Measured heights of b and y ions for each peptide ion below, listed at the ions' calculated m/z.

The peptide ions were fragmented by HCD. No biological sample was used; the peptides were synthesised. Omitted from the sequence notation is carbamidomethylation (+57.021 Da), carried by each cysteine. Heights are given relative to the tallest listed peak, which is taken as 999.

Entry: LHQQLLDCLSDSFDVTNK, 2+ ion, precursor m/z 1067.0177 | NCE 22
251.150 / 687 <b2>
261.156 / 219 <y2>
362.203 / 656 <y3>
379.209 / 375 <b3>
461.272 / 375 <y4>
507.267 / 343 <b4>
576.299 / 156 <y5>
620.352 / 500 <b5>
733.436 / 687 <b6>
810.399 / 406 <y7>
836.885 / 94 <b14 2+>
848.462 / 656 <b7>
925.426 / 250 <y8>
941.946 / 999 <y16 2+>
993.965 / 219 <b17 2+>
1008.493 / 187 <b8>
1010.476 / 593 <y17 2+>
1012.458 / 562 <y9>
1121.577 / 312 <b9>
1125.542 / 219 <y10>
1208.609 / 125 <b10>
1285.573 / 687 <y11>
1323.636 / 312 <b11>
1400.600 / 843 <y12>
1410.668 / 125 <b12>
1513.684 / 656 <y13>
1557.737 / 94 <b13>
1626.768 / 406 <y14>
1672.764 / 343 <b14>
1754.827 / 281 <y15>
1771.832 / 500 <b15>
1872.880 / 62 <b16>
1882.885 / 406 <y16>

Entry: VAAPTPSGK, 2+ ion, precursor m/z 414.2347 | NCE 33
147.113 / 190 <y1>
171.113 / 729 <b2>
204.134 / 100 <y2>
242.150 / 80 <b3>
291.166 / 90 <y3>
293.663 / 260 <y6 2+>
329.182 / 30 <y7 2+>
388.219 / 999 <y4>
489.267 / 180 <y5>
586.320 / 370 <y6>
657.357 / 330 <y7>
728.394 / 190 <y8>

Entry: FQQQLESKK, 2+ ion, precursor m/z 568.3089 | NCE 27
147.113 / 160 <y1>
275.208 / 60 <y2>
276.134 / 709 <b2>
362.240 / 190 <y3>
404.193 / 110 <b3>
430.745 / 100 <y7 2+>
491.282 / 130 <y4>
494.775 / 340 <y8 2+>
532.251 / 50 <b4>
604.366 / 150 <y5>
645.336 / 60 <b5>
732.425 / 240 <y6>
774.378 / 70 <b6>
860.484 / 999 <y7>
988.542 / 40 <y8>
989.505 / 50 <b8>

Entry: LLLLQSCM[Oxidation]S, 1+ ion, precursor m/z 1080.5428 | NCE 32
227.175 / 999 <b2>
253.085 / 320 <y2>
340.259 / 819 <b3>
413.116 / 240 <y3>
453.344 / 120 <b4>
500.148 / 190 <y4>
581.402 / 40 <b5>
628.207 / 70 <y5>
741.291 / 70 <y6>